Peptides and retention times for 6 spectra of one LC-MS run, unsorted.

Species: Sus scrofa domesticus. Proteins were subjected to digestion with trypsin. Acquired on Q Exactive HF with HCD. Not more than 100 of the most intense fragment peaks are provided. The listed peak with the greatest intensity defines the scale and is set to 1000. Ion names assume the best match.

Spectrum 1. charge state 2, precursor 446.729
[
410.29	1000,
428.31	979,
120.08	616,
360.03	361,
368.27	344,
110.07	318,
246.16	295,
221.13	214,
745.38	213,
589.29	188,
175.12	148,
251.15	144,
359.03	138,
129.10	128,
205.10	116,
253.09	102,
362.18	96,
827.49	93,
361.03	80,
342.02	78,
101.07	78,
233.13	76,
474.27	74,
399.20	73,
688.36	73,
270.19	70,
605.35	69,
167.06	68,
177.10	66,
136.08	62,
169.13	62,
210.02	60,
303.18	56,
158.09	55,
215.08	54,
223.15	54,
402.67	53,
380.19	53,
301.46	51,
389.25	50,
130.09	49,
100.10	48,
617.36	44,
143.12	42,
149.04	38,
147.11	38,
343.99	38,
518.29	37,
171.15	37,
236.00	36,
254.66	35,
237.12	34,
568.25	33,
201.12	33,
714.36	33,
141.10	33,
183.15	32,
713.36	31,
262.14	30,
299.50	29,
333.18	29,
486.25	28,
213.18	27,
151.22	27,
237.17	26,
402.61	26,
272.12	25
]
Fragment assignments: 175.12 y1 +R, 246.16 y2 +A, 474.27 y4 +LD, 589.29 y5 +D, 688.36 y6 +V, 745.38 y7 +G, 205.10 b2 +FG, 158.09 y1-NH3, 177.10 a2, 120.08 imm F
Candidate peptides:
1. FGVDLDAR | 99%
Retention time: 79.1 min

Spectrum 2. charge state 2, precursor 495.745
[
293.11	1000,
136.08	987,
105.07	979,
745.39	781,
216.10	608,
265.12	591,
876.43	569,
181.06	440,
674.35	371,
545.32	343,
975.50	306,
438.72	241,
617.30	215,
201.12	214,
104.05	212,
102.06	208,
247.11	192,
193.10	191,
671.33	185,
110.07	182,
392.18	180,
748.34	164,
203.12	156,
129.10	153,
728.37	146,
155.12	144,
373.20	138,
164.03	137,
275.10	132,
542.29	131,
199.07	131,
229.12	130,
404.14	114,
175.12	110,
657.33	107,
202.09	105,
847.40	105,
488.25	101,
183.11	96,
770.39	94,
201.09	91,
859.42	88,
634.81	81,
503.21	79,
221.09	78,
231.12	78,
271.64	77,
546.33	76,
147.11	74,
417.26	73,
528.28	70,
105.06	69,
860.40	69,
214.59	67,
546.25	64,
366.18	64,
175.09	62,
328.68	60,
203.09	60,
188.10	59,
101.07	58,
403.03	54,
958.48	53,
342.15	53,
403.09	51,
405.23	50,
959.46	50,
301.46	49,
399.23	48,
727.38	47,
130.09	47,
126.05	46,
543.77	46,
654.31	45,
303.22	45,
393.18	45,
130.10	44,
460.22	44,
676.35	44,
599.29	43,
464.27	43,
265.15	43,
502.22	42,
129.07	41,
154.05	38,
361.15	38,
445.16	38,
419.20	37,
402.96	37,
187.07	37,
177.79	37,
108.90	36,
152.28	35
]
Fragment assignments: 175.12 y1 +R, 405.23 y3 +MV, 542.29 y4 +H, 271.64 y4++, 671.33 y5 +E, 770.39 y6 +V, 221.09 b2 +GY, 654.31 y5-NH3, 193.10 a2, 102.06 imm E, 104.05 imm M, 110.07 imm H, 136.08 imm Y
Candidate peptides:
1. GYVEHMVR | 95%
Probable co-eluting peptide: SQYEVMAEQNRK (3+, m/z 494.90): 147.11 y1, 216.10 b2, 303.22 y2, 545.32 y4, 674.35 y5, 745.39 y6, 876.43 y7, 975.50 y8
Retention time: 42.3 min

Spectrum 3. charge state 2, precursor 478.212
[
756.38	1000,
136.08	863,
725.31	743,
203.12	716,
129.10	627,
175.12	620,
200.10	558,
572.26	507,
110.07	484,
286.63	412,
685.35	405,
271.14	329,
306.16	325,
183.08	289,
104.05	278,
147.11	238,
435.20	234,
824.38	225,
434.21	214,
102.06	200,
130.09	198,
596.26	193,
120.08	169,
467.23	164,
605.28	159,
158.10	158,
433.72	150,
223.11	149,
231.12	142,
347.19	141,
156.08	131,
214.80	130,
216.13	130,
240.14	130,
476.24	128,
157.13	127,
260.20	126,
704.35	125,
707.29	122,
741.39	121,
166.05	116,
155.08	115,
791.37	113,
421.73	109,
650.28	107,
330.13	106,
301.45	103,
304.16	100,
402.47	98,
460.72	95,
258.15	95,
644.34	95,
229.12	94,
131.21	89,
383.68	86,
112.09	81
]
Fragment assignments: 175.12 y1 +R, 304.16 y2 +E, 467.23 y3 +Y, 596.26 y4 +E, 725.31 y5 +E, 824.38 y6 +V, 231.12 b2 +MV, 707.29 y5-H2O, 203.12 a2, 102.06 imm E, 104.05 imm M, 112.09 imm R-NH3, 136.08 imm Y
Candidate peptides:
1. MVEEYER | 99%
Retention time: 41.3 min

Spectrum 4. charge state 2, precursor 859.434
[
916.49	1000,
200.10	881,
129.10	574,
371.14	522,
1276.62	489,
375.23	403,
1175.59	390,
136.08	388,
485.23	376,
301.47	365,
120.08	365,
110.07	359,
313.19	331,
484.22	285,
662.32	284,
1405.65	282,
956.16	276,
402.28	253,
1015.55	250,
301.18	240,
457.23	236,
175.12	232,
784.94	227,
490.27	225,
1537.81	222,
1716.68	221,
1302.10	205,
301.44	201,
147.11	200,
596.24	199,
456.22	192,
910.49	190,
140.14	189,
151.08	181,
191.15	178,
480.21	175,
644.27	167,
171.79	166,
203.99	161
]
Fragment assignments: 175.12 y1 +R, 375.23 y3 +SL, 490.27 y4 +D, 916.49 y8, 1015.55 y9 +V, 1175.59 y10 +C[+57.0215], 1276.62 y11 +T, 1405.65 y12 +E, 200.10 b2 +AQ, 313.19 b3 +L
Candidate peptides:
1. AQLETC[+57.0215]VGQLQDSLR | 99%
Retention time: 97.8 min

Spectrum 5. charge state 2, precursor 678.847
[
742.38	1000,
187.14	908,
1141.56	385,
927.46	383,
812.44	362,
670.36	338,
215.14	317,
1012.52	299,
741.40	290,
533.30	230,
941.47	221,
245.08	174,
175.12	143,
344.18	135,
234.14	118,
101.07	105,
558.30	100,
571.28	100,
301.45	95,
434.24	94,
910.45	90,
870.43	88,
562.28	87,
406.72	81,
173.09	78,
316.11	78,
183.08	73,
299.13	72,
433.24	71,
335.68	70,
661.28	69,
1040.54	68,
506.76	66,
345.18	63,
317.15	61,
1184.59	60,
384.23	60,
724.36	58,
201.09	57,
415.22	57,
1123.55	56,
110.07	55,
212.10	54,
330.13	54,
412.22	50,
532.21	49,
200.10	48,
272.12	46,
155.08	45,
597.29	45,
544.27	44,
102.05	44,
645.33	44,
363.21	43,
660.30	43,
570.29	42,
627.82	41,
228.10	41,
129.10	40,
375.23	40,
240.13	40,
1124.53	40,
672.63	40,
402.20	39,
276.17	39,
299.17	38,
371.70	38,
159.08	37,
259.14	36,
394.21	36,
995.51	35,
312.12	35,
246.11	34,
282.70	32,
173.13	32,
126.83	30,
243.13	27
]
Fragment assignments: 175.12 y1 +R, 558.30 y5, 645.33 y6 +S, 742.38 y7 +P, 371.70 y7++, 870.43 y8 +Q, 927.46 y9 +G, 1040.54 y10 +L, 1184.59 y12 +GS, 173.09 b2 +AT, 317.15 b4 +GS, 910.45 y9-NH3, 155.08 b2-H2O, 212.10 b3-H2O, 299.13 b4-H2O, 412.22 b5-H2O, 597.29 b7-H2O, 228.10 internal TGS-H2O, 246.11 internal TGS, 272.12 internal SPS, 299.17 internal LGQ, 101.07 imm Q
Candidate peptides:
1. ATGSLGQPSPSAQR | 99%
Probable co-eluting peptide: TIEAEAAHGTVTR (2+, m/z 678.35): 215.14 b2, 276.17 y2, 344.18 b3, 375.23 y3, 415.22 b4, 533.30 y5, 670.36 y6, 741.40 y7, 812.44 y8, 941.47 y9, 1012.52 y10, 1141.56 y11
Retention time: 41.0 min

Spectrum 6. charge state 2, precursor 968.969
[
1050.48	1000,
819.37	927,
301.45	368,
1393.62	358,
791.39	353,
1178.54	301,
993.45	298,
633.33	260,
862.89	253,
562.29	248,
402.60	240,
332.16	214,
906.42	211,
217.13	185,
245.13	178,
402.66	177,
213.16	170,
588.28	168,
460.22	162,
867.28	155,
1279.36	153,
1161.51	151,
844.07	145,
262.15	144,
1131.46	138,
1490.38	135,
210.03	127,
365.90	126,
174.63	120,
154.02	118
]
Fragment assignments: 262.15 y2 +SR, 562.29 y5 +TQA, 633.33 y6 +A, 791.39 y8 +SA, 906.42 y9 +D, 993.45 y10 +S, 1050.48 y11 +G, 1178.54 y12 +Q, 1393.62 y14 +SQ, 819.37 y16++ +PF, 862.89 y17++ +S, 213.16 b2 +VL, 245.13 y2-NH3, 1161.51 y12-NH3, 332.16 internal SPF, 460.22 internal PFSQ
Candidate peptides:
1. VLSPFSQQGSDSAATQASR | 99%
Retention time: 75.6 min